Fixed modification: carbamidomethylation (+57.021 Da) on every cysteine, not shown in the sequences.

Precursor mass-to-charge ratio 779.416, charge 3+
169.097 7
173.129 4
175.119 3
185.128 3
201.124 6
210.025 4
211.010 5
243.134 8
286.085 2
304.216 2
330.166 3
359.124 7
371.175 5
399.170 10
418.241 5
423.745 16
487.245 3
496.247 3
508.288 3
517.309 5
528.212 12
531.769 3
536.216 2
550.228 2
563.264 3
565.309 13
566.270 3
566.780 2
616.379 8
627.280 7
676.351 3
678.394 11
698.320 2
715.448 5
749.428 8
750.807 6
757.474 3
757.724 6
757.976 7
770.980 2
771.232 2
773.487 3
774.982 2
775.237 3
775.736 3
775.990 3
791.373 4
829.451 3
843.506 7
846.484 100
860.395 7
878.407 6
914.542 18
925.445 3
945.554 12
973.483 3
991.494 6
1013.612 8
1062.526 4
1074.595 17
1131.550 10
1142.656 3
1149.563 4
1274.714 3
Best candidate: LAACFLDSLASLEVPAIGYGIR 99%
Formula: C106H170N26O31S
Theoretical neutral mass: 2335.2246 Da
Cleavages seen: 16 of 21
Protein match: Alpha-1,4 glucan phosphorylase (glgP, P73546)
Taxon: Synechocystis sp.
Residues whose order the peaks leave open: L1-A2, A3-F5, Y19-I21
Interpreted peaks: int PA 169.097, int SL-CO 173.129, y1 175.119, b2 185.128, int SL 201.124, int LE 243.134, int SLE 330.166, y8^2 423.745, y4 508.288, int CFLD 536.216, b5 563.264, y5 565.309, b6 676.351, y6 678.394, y7 749.428, b7 791.373, y8-NH3 829.451, y8 846.484, b8-H2O 860.395, b8 878.407, y9 945.554, b9-H2O 973.483, b9 991.494, b10 1062.526, y10 1074.595, b11-H2O 1131.550, b11 1149.563, y12 1274.714

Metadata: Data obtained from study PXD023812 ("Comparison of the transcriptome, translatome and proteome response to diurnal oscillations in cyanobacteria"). The sample analysed here came from Synechocystis sp. PCC 6803 substr. GT-I. Recorded for this sample: strain: PCC 6803 substrain GT-I; material: cells; medium: BG-11; setting: turbidostat photobioreactor, artificial day-night light regime, 7% CO2. Digestion: trypsin. Note that the data were acquired on Q Exactive HF with HCD fragmentation.